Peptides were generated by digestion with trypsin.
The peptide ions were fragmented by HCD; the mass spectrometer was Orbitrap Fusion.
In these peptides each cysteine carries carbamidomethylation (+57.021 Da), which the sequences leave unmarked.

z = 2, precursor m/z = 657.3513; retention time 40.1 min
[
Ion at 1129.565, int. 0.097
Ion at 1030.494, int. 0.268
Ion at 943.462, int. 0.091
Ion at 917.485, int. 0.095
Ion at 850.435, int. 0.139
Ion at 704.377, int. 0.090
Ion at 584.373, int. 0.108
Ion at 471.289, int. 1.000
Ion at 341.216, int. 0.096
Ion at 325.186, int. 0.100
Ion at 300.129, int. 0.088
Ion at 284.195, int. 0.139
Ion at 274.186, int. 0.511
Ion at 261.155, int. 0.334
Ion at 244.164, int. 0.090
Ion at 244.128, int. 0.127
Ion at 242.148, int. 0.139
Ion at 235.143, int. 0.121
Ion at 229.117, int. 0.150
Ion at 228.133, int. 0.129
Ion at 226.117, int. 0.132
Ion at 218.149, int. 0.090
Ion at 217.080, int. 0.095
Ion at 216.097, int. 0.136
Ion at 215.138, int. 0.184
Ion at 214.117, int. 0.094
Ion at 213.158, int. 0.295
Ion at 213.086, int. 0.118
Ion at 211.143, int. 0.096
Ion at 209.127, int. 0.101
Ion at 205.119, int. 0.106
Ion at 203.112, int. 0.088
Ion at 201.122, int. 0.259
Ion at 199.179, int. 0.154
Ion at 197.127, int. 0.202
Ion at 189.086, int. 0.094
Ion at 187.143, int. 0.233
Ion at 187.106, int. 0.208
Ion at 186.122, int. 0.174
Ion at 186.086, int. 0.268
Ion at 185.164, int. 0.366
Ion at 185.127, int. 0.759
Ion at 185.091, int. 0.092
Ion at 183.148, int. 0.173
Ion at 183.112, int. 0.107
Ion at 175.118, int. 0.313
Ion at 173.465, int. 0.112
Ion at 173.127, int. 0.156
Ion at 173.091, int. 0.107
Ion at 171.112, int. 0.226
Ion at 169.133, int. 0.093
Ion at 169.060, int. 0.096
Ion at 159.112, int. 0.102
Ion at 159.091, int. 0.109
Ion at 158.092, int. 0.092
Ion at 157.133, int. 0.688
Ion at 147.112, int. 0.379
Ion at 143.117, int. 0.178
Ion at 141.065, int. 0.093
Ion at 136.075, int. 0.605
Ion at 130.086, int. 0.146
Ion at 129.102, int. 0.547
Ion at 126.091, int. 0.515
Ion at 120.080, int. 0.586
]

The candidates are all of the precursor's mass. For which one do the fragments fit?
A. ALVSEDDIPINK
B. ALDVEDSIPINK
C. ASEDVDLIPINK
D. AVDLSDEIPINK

Chosen: A (ALVSEDDIPINK). The matched b and y ions number 9 for A, 6 for B, 4 for C and 5 for D.

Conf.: 0.99
Marked peaks: 129.10 y1-H2O, 130.09 y1-NH3, 147.11 y1, 157.13 a2, 185.13 b2, 244.13 y2-NH3, 261.16 y2, 284.20 b3, 325.19 int PIN, 471.29 y4, 584.37 y5, 943.46 y8, 1030.49 y9, 1129.57 y10